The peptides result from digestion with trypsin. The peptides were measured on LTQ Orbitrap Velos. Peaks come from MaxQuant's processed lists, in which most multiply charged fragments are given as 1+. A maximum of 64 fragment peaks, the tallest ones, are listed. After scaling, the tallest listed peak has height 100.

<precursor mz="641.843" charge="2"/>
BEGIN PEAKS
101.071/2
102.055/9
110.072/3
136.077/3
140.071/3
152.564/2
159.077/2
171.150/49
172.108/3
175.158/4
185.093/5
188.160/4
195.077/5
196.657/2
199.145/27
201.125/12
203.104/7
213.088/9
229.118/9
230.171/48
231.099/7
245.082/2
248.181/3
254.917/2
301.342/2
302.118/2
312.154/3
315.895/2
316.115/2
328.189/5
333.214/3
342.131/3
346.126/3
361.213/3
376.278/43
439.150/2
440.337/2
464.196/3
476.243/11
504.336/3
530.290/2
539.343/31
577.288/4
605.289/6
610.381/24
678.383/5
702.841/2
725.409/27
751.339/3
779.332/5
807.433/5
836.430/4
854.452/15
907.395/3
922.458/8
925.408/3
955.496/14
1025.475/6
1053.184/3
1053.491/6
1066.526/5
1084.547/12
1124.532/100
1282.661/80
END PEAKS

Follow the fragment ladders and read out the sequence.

The precursor is at m/z 641.843, its charge is 2+, and its neutral mass is 1281.671 Da.

We read the y series from the C-terminus, starting from water plus a proton (19.018):
y1 376.278: +357.260 = K(+229.16)
y2 539.343: +163.065 = Y
y3 610.381: +71.038 = A
y4 725.409: +115.028 = D
y5 854.452: +129.043 = E
y6 955.496: +101.044 = T
y7 1084.547: +129.051 = E
Between the last y ion and the whole peptide (MH+): 198.13 = possibly V + V

The b series is read from the N-terminus and starts from a proton (1.007):
b2 199.145: +198.138 = possibly V + V
b3 328.189: +129.044 = E

Sequence with mass gaps: [198.138]ETEDAYK[TMT6plex].

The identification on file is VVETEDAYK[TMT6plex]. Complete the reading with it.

198.138 Da is VV, whose residues add up to 198.137.
The whole peptide comes to 1281.666 Da, against 1281.671 measured.

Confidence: 0.99
Fragment ions:
immonium E 102.055
immonium Y 136.077
a2 171.150
b2 199.145
cleaved tag 230.171
int EDA 316.115
b3 328.189
int TED 346.126
y1 376.278
y2 539.343
y3 610.381
y4 725.409
y5 854.452
y6 955.496
y7-H2O 1066.526
y7 1084.547